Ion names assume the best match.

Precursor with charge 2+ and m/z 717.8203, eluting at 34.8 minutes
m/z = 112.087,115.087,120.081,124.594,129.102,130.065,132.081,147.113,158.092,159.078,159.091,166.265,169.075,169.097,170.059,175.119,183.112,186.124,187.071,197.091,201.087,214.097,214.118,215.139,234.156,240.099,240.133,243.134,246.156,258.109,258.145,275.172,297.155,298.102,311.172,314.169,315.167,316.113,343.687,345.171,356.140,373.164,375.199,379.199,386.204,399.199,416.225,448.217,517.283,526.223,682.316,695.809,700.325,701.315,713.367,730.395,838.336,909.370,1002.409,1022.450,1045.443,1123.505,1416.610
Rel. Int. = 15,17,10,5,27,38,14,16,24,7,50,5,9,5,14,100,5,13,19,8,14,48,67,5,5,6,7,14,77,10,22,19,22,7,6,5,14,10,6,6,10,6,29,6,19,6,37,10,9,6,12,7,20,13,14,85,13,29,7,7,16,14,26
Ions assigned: 175.119 y1 +R, 416.225 y4 +PGS, 730.395 y7 +GRT, 373.164 b2 +WW, 158.092 y1-NH3, 399.199 y4-NH3, 713.367 y7-NH3, 1045.443 y10-NH3, 345.171 a2, 112.087 imm(R-NH3), 159.091 imm(W)
Peptide candidates:
1. WWCNDGRTPGSR, 90%
Modified residues: none; Molecular formula: C61H87N21O18S; Theoretical neutral mass: 1433.6259 Da; Error: +0.1 ppm; Backbone bonds with an ion: 4 of 11; Taxon: Gallus gallus; Precursor neutral mass: 1433.626 Da

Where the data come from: Source organism: Priestia megaterium NBRC 15308 = ATCC 14581. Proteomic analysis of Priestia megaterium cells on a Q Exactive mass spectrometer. Conditions of this sample: strain: NBRC 15308 (ATCC 14581). Enzyme: trypsin. For these measurements the instrument was Q Exactive.